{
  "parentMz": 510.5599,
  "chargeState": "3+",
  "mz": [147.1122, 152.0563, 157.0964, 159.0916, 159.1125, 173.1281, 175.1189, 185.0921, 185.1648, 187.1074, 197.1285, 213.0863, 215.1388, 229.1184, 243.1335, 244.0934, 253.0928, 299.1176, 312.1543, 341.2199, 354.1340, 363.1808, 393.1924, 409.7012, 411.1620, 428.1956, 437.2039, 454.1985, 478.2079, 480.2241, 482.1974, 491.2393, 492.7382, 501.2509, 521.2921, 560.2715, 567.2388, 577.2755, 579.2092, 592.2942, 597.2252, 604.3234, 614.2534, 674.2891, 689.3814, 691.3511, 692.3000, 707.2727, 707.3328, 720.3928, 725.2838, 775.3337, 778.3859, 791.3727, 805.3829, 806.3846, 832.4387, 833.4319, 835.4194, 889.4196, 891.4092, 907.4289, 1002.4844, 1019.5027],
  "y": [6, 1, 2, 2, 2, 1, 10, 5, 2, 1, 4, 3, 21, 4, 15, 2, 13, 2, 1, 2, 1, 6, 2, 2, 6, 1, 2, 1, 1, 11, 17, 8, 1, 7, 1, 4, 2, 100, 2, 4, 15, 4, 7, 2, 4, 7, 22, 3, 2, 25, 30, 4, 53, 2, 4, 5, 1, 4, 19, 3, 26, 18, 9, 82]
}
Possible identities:
1. HDTGADQIDPSSMR, near certain
Error: +0.2 ppm | Share of listed intensity explained: 39% | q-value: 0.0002 | From protein: WD repeat-containing protein 46 (wdr-46, Q19873) | Residues: 82-95 | Taxon: Caenorhabditis elegans
Annotation: {"y1+": 175.1189, "GAD internal": 244.0934, "b2+": 253.0928, "b6++": 299.1176, "b3+": 354.1340, "y3+": 393.1924, "b4+": 411.1620, "y4+": 480.2241, "b5+": 482.1974, "y5+": 577.2755, "b6-H2O+": 579.2092, "b6+": 597.2252, "y6-H2O+": 674.2891, "y6+": 692.3000, "b7-H2O+": 707.2727, "b7+": 725.2838, "y7+": 805.3829}

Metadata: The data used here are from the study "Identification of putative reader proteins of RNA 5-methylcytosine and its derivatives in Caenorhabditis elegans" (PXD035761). The sample originates from Caenorhabditis elegans. Whole-worm lysate pulldown with biotinylated modified RNA baits; TCEP reduction, iodoacetamide alkylation, Lys-C/trypsin digestion, C18 desalting; nano RP-LC (50 cm EASY-Spray C18, 4 h gradient) on Q Exactive, DDA top-15 HCD; MaxQuant, iBAQ. Protein cleavage by trypsin. The peptides were measured on Q Exactive. Fragment peaks have been charge-reduced to 1+ wherever their charge could be determined.